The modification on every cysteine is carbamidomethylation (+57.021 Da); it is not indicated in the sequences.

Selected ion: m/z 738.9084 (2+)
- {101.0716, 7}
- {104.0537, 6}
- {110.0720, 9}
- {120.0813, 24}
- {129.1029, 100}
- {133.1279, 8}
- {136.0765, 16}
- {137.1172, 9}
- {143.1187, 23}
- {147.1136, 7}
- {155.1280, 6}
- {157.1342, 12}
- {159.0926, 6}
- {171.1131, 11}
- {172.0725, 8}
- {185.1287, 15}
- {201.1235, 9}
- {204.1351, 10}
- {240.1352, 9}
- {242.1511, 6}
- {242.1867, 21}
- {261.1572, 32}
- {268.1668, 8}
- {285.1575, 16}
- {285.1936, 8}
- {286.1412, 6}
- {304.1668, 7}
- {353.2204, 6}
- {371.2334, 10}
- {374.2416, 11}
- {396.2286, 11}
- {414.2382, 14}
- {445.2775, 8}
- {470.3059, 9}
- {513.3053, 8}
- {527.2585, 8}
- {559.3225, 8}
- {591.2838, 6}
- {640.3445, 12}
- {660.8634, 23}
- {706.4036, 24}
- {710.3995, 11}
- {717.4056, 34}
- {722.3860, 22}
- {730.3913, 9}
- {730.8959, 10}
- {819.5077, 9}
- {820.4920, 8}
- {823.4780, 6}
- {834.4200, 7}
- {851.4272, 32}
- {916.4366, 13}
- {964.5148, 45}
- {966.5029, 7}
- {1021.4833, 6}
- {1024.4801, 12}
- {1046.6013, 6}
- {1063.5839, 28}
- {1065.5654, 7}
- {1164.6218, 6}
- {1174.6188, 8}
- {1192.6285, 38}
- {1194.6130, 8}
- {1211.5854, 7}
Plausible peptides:
1. [Carbamyl]-LKEVLEYNAIGGK: confident, 99%
Mods: carbamylation on the N-terminus
Precursor error: +2.6 ppm
Explained intensity: 58%
Cleavages seen: 12 of 12
Protein: Farnesyl pyrophosphate synthase (FDPS, P14324)
Location: 111-123
Taxon: Homo sapiens
Stretches of unproven order: none
Peaks accounted for:
- {101.0716, 7} [?]
- {104.0537, 6} [?]
- {110.0720, 9} [?]
- {120.0813, 24} [?]
- {129.1029, 100} [a1]
- {133.1279, 8} [?]
- {136.0765, 16} [imm. Y]
- {137.1172, 9} [?]
- {143.1187, 23} [int(IG-CO)]
- {147.1136, 7} [y1]
- {155.1280, 6} [?]
- {157.1342, 12} [int(AI-CO)]
- {159.0926, 6} [?]
- {171.1131, 11} [int(IG)]
- {172.0725, 8} [?]
- {185.1287, 15} [int(AI)]
- {201.1235, 9} [?]
- {204.1351, 10} [y2]
- {240.1352, 9} [?]
- {242.1511, 6} [int(AIG)]
- {242.1867, 21} [?]
- {261.1572, 32} [y3]
- {268.1668, 8} [b2-NH3]
- {285.1575, 16} [?]
- {285.1936, 8} [b2]
- {286.1412, 6} [?]
- {304.1668, 7} [?]
- {353.2204, 6} [?]
- {371.2334, 10} [?]
- {374.2416, 11} [y4]
- {396.2286, 11} [b3-H2O]
- {414.2382, 14} [b3]
- {445.2775, 8} [y5]
- {470.3059, 9} [?]
- {513.3053, 8} [b4]
- {527.2585, 8} [?]
- {559.3225, 8} [y6]
- {591.2838, 6} [?]
- {640.3445, 12} [?]
- {660.8634, 23} [y12++]
- {706.4036, 24} [?]
- {710.3995, 11} [?]
- {717.4056, 34} [?]
- {722.3860, 22} [y7]
- {730.3913, 9} [prec-NH3++]
- {730.8959, 10} [prec-NH3++ isotope]
- {819.5077, 9} [?]
- {820.4920, 8} [?]
- {823.4780, 6} [?]
- {834.4200, 7} [?]
- {851.4272, 32} [y8]
- {916.4366, 13} [?]
- {964.5148, 45} [y9]
- {966.5029, 7} [?]
- {1021.4833, 6} [?]
- {1024.4801, 12} [?]
- {1046.6013, 6} [?]
- {1063.5839, 28} [y10]
- {1065.5654, 7} [?]
- {1164.6218, 6} [?]
- {1174.6188, 8} [y11-H2O]
- {1192.6285, 38} [y11]
- {1194.6130, 8} [?]
- {1211.5854, 7} [?]

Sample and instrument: The material is from Homo sapiens. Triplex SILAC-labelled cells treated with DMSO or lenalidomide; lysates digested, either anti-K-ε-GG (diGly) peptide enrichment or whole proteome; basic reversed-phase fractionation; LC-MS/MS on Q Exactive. The sample: extract: whole proteome; method: triplex SILAC (light/medium/heavy), basic reversed-phase fractionation, Q Exactive; silac mix: light DMSO, medium lenalidomide 1 uM, heavy lenalidomide 10 uM; fraction: 13. The peptides result from digestion with trypsin. Dissociation method: HCD.